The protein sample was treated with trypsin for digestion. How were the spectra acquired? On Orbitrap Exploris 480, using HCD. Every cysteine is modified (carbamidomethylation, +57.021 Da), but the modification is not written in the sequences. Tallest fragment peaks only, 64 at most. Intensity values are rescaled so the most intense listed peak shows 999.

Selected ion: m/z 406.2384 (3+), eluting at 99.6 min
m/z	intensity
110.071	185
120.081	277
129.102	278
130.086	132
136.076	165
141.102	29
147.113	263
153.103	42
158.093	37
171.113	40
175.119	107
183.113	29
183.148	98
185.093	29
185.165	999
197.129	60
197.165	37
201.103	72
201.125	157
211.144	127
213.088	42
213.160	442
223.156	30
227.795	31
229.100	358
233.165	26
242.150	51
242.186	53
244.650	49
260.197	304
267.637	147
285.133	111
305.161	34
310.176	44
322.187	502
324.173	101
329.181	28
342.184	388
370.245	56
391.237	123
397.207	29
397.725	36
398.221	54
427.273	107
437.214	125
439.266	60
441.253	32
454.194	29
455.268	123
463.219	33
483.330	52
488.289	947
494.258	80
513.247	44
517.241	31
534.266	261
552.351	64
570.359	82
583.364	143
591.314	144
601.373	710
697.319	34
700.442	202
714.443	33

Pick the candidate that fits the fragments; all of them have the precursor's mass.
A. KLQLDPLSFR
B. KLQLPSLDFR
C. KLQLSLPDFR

C fits best.

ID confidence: near certain
Interpreted peaks: 175.119 (y1 +R) | 322.187 (y2 +F) | 437.214 (y3 +D) | 534.266 (y4 +P) | 267.637 (y4(2+)) | 242.186 (b2 +KL) | 370.245 (b3 +Q) | 483.330 (b4 +L) | 570.359 (b5 +S) | 158.093 (y1-NH3) | 305.161 (y2-NH3) | 517.241 (y4-NH3) | 233.165 (b4-H2O(2+)) | 552.351 (b5-H2O) | 329.181 (int(QLS)) | 120.081 (immonium F)